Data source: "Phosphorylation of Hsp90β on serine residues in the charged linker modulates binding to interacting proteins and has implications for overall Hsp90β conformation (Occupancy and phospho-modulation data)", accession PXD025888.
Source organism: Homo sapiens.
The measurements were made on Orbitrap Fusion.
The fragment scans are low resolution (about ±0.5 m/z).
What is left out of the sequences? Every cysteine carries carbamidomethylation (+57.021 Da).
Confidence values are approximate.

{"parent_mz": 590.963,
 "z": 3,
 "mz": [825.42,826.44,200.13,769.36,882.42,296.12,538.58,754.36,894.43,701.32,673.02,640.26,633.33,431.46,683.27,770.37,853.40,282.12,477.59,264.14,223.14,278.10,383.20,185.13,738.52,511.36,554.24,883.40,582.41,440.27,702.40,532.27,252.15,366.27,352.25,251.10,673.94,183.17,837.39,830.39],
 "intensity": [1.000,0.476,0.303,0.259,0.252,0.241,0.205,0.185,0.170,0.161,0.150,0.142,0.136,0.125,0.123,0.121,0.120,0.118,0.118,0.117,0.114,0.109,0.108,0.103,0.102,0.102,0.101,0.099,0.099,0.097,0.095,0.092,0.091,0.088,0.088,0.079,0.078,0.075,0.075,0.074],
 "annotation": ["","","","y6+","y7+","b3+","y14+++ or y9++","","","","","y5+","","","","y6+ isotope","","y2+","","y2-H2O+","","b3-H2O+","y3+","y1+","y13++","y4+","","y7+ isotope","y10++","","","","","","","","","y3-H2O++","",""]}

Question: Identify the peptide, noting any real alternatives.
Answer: SAHIQASGHLEEQTPR[Label:13C(6)15N(4)] [almost certain, 99%]